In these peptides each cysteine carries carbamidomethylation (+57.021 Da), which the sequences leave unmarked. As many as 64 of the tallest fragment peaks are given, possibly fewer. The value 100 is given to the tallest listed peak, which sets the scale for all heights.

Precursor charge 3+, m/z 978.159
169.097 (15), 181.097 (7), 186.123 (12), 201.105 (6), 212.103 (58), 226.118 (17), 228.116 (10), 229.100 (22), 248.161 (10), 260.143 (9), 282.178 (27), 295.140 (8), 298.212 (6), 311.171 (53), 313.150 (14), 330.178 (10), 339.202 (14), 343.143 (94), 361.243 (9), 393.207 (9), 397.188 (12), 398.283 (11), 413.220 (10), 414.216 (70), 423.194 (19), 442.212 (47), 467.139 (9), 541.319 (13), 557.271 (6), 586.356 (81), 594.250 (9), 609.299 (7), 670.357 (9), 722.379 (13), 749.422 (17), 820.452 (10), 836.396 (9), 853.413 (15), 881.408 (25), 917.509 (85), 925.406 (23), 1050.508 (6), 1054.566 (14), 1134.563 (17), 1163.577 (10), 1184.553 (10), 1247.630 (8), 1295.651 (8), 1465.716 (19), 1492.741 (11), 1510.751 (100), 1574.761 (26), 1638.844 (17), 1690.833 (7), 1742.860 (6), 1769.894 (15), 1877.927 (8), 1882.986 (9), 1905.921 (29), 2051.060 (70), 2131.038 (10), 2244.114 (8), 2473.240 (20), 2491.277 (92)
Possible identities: {"MPNVPNTQPAIMKPTEEHPAYPQITK": "99%"}
Modifications: none; Monoisotopic mass: 2931.4623 Da; Cleavages seen: 15 of 25; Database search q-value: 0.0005; Observed mass: 2931.455 Da; Residues the ladder does not order: M1-P2, P5-Q8, P9-A10, P14-E17, P22-Q23, T25-K26
Marked peaks: internal PA at 169.097 | a(2) at 201.105 | internal PN at 212.103 | internal QP at 226.118 | b(2) at 229.100 | y(2) at 248.161 | internal MK at 260.143 | internal PNT-H2O at 295.140 | internal PNV at 311.171 | internal PNT at 313.150 | internal PQI at 339.202 | b(3) at 343.143 | y(3) at 361.243 | internal PAIM at 413.220 | a(4) at 414.216 | b(4) at 442.212 | internal PAIMK at 541.319 | internal PAYPQ at 557.271 | y(5) at 586.356 | internal PTEEH at 594.250 | internal PNTQPA at 609.299 | internal PAYPQI at 670.357 | y(6) at 749.422 | y(7) at 820.452 | y(8) at 917.509 | b(10) at 1050.508 | y(9) at 1054.566 | b(11) at 1163.577 | y(13)-H2O at 1492.741 | y(13) at 1510.751 | y(14) at 1638.844 | y(15) at 1769.894 | y(16) at 1882.986 | y(18) at 2051.060 | y(22)-H2O at 2473.240 | y(22) at 2491.277

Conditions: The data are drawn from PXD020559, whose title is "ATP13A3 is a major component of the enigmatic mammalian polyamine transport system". Material from Cricetulus griseus was analysed. Conditions of this sample: strain: CHO cells; material: cells; extract: membrane fraction. Protease: trypsin. Spectrometer: Q Exactive HF. Where isotope peaks gave a fragment's charge, it was converted to its singly charged m/z.